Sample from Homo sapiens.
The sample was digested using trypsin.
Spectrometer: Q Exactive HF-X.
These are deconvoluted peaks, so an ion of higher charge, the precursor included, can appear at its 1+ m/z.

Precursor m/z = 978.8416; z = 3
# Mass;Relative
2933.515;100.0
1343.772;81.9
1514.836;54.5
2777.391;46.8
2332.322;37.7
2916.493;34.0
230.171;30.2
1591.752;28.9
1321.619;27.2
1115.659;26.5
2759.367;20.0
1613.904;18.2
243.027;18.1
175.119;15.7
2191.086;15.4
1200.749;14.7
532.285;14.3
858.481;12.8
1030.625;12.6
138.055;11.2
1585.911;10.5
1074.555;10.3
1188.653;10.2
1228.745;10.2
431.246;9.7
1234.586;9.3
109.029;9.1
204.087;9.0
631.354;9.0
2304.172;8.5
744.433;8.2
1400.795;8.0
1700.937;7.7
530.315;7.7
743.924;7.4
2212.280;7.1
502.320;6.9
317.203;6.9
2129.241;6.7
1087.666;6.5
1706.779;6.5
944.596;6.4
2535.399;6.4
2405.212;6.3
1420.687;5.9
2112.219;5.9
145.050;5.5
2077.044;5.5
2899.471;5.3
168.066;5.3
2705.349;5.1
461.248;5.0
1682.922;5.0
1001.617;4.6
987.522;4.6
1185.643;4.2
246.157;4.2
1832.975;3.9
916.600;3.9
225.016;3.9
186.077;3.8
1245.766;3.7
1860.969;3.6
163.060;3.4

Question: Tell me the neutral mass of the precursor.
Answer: Applying (m/z − 1.00728) × 3 yields 2933.503 Da.

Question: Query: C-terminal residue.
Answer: Arginine (R).

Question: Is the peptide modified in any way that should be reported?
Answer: Yes, record a TMT 6/10/11-plex tag on the N-terminus, a TMT 6/10/11-plex tag on K5 and carbamidomethylation on C14.

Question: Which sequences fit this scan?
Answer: [TMT6plex]-SNVGK[TMT6plex]GNIDGNVSC[Carbamidomethyl]SENLVANTAR (99%)

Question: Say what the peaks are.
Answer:
- 175.119: y1
- 230.171: tag ion
- 246.157: y2
- 317.203: b1
- 431.246: b2
- 461.248: y4
- 502.320: a3
- 530.315: b3
- 532.285: y5
- 631.354: y6
- 744.433: y7
- 858.481: y8
- 916.600: a5
- 944.596: b5
- 987.522: y9
- 1001.617: b6
- 1074.555: y10
- 1087.666: a7
- 1115.659: b7
- 1200.749: a8
- 1228.745: b8
- 1234.586: y11
- 1321.619: y12
- 1343.772: b9
- 1400.795: b10
- 1420.687: y13
- 1514.836: b11
- 1585.911: a12
- 1591.752: y15
- 1613.904: b12
- 1682.922: b13-H2O
- 1700.937: b13
- 1706.779: y16
- 1832.975: a14
- 1860.969: b14
- 2077.044: b16
- 2191.086: b17
- 2304.172: b18
- 2405.212: y21

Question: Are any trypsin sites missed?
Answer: 1: after K5.